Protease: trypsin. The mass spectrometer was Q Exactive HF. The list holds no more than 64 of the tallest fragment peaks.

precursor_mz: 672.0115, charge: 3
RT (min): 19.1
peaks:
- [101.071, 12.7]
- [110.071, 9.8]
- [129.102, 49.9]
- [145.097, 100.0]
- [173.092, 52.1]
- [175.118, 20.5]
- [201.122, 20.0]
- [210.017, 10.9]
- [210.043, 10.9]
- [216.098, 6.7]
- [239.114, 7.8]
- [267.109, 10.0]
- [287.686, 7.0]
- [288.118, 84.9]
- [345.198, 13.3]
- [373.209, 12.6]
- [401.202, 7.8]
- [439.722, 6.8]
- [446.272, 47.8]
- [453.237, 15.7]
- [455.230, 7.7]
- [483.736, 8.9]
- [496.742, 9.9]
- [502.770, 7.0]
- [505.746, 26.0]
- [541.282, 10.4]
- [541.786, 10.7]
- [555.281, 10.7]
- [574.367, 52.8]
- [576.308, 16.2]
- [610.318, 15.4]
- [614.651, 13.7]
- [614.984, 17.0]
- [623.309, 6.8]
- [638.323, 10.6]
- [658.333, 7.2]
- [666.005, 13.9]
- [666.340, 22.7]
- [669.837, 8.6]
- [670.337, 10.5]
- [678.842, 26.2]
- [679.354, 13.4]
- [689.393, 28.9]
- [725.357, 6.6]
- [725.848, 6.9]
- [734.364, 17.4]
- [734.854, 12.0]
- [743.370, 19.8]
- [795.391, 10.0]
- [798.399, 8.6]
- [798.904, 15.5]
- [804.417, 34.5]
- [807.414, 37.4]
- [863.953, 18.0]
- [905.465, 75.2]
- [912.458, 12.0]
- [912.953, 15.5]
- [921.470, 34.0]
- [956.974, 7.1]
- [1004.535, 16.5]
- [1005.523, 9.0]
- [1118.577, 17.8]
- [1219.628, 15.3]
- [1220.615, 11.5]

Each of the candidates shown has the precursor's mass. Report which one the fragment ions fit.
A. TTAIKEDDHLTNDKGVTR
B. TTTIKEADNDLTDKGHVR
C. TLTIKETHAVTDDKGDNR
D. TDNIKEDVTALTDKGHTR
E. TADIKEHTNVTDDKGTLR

E = TADIKEHTNVTDDKGTLR. b and y ions matched in the spectrum: 3 for A, 3 for B, 2 for C, 2 for D and 26 for E.

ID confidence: 0.99
Peak assignments:
mz,ion
110.071,H immonium
145.097,a2
173.092,b2
175.118,y1
201.122,internal VT
216.098,internal TN
239.114,internal HT
267.109,internal EH
287.686,y5 2+
288.118,b3
345.198,y6 2+
373.209,a4
401.202,b4
439.722,b8-H2O 2+
446.272,y4
453.237,y8 2+
496.742,b9-H2O 2+
502.770,y9 2+
505.746,b9 2+
555.281,b10 2+
574.367,y5
576.308,y15 3+
610.318,y11 2+
614.651,y16 3+
614.984,y16 3+ 13C
638.323,y17 3+
658.333,b6
666.005,prec-H2O 3+
666.340,prec-NH3 3+
669.837,y12-H2O 2+
670.337,y12-NH3 2+
678.842,y12 2+
689.393,y6
734.364,y13-H2O 2+
734.854,y13-NH3 2+
743.370,y13 2+
795.391,b7
798.399,y14-H2O 2+
798.904,y14-NH3 2+
804.417,y7
807.414,y14 2+
863.953,y15 2+
905.465,y8
912.458,y16-H2O 2+
912.953,y16-NH3 2+
921.470,y16 2+
1004.535,y9
1118.577,y10
1219.628,y11